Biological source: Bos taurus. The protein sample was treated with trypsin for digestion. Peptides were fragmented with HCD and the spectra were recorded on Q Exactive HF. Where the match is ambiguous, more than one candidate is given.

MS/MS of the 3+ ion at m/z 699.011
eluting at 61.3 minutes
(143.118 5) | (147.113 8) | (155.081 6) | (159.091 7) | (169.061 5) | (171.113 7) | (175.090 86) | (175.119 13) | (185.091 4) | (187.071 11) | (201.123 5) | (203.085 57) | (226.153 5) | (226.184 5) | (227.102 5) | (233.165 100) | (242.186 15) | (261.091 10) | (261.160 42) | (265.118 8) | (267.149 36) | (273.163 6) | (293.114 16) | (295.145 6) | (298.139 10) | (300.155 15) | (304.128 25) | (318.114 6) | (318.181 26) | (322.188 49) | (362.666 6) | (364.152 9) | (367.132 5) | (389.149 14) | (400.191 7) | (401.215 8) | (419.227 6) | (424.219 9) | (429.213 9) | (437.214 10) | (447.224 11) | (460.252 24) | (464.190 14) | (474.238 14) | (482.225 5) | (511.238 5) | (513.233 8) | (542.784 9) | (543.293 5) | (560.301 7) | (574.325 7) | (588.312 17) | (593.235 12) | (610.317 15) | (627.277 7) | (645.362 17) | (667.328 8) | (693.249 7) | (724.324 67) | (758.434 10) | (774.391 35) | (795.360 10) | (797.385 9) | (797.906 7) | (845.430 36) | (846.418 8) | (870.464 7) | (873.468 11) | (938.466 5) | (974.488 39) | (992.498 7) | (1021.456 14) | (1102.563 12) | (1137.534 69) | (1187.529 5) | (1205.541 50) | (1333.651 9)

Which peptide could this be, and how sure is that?
AMEGIFIKPSPEAPGGHDEL, probability 0.99

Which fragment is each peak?
mz,ion
175.090,a2
203.085,b2
298.139,int. PEA
300.155,int. EGI
304.128,a3
318.114,int. MEG
318.181,int. GIF
362.666,y7(2+)
389.149,b4
447.224,int. EGIF
464.190,int. PGGHD
482.225,int. PSPEA
511.238,y10(2+)
513.233,y4
593.235,int. PGGHDE
627.277,y6
667.328,y13(2+)
724.324,y7
795.360,y8
797.385,y15(2+)
845.430,y16-NH3(2+)
873.468,b8-NH3
938.466,y18-NH3(2+)
1021.456,y10
1187.529,y12-H2O
1205.541,y12
1333.651,y13

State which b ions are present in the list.
b2 and b4.

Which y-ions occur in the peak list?
y4, y6, y7, y8, y10, y12, y13 and y15.

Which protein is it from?
Stromal cell-derived factor 2-like protein 1 (SDF2L1, Q3T083), residues 202 to 221.